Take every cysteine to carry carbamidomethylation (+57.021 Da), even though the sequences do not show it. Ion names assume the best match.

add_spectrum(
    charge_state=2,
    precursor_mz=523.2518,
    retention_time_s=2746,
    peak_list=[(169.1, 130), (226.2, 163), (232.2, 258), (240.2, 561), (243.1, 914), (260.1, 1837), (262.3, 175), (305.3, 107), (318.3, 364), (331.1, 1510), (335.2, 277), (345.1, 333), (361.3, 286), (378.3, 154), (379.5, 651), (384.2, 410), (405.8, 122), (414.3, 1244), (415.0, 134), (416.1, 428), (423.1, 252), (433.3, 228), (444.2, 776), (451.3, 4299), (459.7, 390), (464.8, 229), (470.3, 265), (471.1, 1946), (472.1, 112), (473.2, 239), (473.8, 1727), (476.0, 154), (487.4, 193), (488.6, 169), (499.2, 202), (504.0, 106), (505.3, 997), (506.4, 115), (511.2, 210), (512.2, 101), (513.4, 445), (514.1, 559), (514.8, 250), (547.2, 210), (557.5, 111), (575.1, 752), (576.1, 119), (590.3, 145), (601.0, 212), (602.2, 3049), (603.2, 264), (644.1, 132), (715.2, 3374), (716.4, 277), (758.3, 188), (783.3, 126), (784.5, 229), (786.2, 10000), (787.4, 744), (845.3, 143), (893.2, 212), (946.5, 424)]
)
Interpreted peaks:
384.2 y3
471.1 y4
602.2 y5
715.2 y6
786.2 y7
946.5 y8
473.8 y8++
260.1 b2
331.1 b3
444.2 b4
575.1 b5
893.2 b8
243.1 b2-NH3
232.2 a2
547.2 a5
472.1 y4 iso1
576.1 b5 iso1
603.2 y5 iso1
716.4 y6 iso1
787.4 y7 iso1
Top candidate: VCALMSCAK(+6.02)
Confidence: 99%
Calculated monoisotopic mass: 1044.4862 Da; Mass error: +2.7 ppm; Intensity explained: 65%; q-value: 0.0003; From protein: Aldo-keto reductase family 1 member B1 (Akr1b1, P45376); Protein positions: 298-306; Measured neutral mass: 1044.489 Da; Order taken from the database: C7-A8

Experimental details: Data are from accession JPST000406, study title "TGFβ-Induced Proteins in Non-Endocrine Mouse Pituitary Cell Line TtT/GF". The sample derives from Mus musculus. The study asks which proteins are induced by TGFβ in the mouse pituitary cell line TtT/GF, which has folliculostellate and pericyte-like properties. SILAC was used: vehicle-treated cells in light medium were mixed with heavy-labelled cells treated with TGFβ or with the TGFβ receptor I inhibitor SB431542, in three experiments, with fractionated samples measured twice. Sample conditions: strain: TtT/GF; material: cultured cells; silac mix: vehicle (light) and SB431542 TGFβ receptor I inhibitor (heavy); fraction: fraction 23. Cleaved with trypsin. Data acquired on LTQ Orbitrap. MS2 resolution: low (0.5 m/z tolerance).